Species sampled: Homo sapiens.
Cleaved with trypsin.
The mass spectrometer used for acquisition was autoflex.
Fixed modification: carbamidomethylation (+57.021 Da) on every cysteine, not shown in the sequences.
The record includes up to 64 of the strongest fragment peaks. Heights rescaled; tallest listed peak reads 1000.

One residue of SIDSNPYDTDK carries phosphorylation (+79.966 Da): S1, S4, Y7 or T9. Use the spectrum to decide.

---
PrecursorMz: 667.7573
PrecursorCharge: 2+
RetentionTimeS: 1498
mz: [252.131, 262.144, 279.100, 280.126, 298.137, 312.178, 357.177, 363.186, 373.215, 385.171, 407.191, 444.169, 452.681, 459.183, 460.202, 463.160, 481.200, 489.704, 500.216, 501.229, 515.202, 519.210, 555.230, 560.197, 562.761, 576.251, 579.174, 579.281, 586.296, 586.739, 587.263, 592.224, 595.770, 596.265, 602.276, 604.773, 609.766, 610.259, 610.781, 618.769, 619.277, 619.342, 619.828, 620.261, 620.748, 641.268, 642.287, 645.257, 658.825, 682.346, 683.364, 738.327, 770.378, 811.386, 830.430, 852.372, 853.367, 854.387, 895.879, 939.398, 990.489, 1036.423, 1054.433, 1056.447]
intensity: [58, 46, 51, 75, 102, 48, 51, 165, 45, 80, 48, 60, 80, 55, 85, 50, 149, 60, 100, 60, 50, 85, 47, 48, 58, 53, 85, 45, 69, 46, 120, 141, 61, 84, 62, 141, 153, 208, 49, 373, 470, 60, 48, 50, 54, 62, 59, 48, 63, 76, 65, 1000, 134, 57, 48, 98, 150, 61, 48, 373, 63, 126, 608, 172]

The answer is S1, corresponding to S(+79.97)IDSNPYDTDK. The ion evidence from y8 at 939.398 and y9 at 1054.433 matches a modified S1 and not a modification on S4. The ions y6 at 738.327, y8 at 939.398 and y9 at 1054.433 fit S1 and not Y7. The ions y6 at 738.327, y8 at 939.398 and y9 at 1054.433 fit S1 and not T9.

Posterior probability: 99%
Marked peaks:
y2	262.144
b3-H3PO4	298.137
y3	363.186
b4-H3PO4	385.171
y4-H2O	460.202
y9-NH3 2+	519.210
b5-H2O	579.174
int. PYDTD	592.224
b6-H3PO4	596.265
p-H3PO4 2+	618.769
y5	641.268
y6	738.327
y7	852.372
y8	939.398
y9-H2O	1036.423
y9	1054.433